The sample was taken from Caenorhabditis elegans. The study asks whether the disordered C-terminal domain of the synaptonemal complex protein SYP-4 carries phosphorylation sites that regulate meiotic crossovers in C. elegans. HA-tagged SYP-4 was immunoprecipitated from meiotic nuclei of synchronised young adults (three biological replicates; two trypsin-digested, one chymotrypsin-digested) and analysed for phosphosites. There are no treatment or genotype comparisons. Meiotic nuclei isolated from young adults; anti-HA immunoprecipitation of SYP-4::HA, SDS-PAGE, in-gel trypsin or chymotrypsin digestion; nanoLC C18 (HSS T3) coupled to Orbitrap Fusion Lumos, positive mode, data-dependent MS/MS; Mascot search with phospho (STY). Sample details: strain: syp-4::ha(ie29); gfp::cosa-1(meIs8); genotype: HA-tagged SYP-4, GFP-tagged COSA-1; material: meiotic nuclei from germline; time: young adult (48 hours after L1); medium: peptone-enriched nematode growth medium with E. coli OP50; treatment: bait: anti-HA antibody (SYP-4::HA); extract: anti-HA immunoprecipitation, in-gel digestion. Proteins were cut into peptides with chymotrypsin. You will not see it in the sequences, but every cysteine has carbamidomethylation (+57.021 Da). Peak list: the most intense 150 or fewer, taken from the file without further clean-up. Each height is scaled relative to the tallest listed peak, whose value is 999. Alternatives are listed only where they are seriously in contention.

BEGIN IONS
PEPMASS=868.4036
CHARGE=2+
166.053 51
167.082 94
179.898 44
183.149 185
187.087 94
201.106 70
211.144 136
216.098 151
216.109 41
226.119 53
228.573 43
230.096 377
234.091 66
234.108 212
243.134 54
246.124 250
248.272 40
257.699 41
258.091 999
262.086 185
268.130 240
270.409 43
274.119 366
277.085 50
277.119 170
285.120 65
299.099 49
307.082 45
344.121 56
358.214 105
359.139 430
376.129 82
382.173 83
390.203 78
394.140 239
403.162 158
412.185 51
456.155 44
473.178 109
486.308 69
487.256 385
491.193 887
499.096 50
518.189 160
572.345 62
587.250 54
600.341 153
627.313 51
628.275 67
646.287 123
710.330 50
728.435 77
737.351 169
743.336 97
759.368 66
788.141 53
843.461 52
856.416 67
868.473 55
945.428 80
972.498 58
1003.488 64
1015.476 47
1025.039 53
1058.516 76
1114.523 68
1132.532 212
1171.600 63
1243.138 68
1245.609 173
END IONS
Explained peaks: 234.108 -> y2 +TN, 394.140 -> y3 +C, 491.193 -> y4 +P, 274.119 -> b2 +SW, 403.162 -> b3 +E, 518.189 -> b4 +D, 646.287 -> b5 +K, 743.336 -> b6 +P, 856.416 -> b7 +I, 1003.488 -> b8 +F, 1132.532 -> b9 +E, 1245.609 -> b10 +I, 216.098 -> y2-H2O, 376.129 -> y3-H2O, 473.178 -> y4-H2O, 587.250 -> y5-NH3, 628.275 -> b5-H2O, 1114.523 -> b9-H2O, 246.124 -> a2, 358.214 -> internal-PIF, 359.139 -> internal-PCT, 390.203 -> internal-IFE, 486.308 -> internal-KPIF, 487.256 -> internal-PIFE, 600.341 -> internal-PIFEI
Plausible peptides:
1. SWEDKPIFEIPCTN (prob. 99%)
Formula: C78H114N18O25S; Calculated mass: 1734.7923 Da; Bonds covered: 11 of 13; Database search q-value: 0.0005; From protein: FACT complex subunit SSRP1-A (hmg-4, P41848); Organism: Caenorhabditis elegans; Observed mass: 1734.793 Da; Order taken from the database: S1-W2, T13-N14